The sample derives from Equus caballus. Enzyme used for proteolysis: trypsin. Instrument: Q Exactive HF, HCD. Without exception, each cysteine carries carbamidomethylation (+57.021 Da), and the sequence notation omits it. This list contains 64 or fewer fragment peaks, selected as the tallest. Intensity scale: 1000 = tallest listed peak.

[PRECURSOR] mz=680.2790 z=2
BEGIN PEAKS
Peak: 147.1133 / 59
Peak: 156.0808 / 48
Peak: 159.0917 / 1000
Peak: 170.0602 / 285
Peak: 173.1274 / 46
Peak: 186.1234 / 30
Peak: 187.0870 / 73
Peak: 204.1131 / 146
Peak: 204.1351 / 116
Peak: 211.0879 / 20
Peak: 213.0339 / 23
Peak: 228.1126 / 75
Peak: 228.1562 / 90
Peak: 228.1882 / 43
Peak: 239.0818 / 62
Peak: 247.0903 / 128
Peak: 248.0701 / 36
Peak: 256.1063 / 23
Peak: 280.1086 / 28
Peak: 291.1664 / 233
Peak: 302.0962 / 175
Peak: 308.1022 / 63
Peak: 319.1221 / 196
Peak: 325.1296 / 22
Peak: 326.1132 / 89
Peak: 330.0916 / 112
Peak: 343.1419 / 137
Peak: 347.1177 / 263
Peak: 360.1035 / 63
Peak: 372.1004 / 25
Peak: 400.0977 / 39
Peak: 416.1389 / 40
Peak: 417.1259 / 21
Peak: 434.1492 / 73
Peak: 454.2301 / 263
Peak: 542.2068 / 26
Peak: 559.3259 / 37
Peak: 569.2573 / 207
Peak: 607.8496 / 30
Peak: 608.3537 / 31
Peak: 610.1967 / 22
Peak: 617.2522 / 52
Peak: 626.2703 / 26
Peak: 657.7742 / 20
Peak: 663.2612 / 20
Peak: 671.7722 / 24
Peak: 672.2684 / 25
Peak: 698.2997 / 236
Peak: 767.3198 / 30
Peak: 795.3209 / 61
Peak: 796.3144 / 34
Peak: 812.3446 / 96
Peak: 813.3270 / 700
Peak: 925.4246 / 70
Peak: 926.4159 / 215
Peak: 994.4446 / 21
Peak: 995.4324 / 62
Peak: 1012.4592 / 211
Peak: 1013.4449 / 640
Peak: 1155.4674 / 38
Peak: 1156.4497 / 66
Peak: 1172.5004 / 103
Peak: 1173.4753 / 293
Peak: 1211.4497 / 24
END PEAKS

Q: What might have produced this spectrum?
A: WCSLN[Deamidated]EDYSGK [98%]

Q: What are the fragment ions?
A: 147.1133 = y1; 204.1351 = y2; 291.1664 = y3; 454.2301 = y4; 569.2573 = y5; 698.2997 = y6; 813.3270 = y7; 926.4159 = y8; 1013.4449 = y9; 1173.4753 = y10; 347.1177 = b2; 434.1492 = b3; 186.1234 = y2-H2O; 795.3209 = y7-H2O; 995.4324 = y9-H2O; 1155.4674 = y10-H2O; 1156.4497 = y10-NH3; 416.1389 = b3-H2O; 319.1221 = a2; 671.7722 = precursor-NH3++; 248.0701 = internal CS; 360.1035 = internal N[Deamidated]ED; 159.0917 = imm W; 672.2684 = precursor-NH3++ isotope

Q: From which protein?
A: Fibronectin type-II domain-containing protein (A0A3Q2I719), residues 76 to 86.

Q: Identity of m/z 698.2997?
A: The peak at m/z 698.2997 is assigned to y6, which represents the last 6 residues (EDYSGK), charge 1+.

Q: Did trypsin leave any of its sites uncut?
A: Count: 0.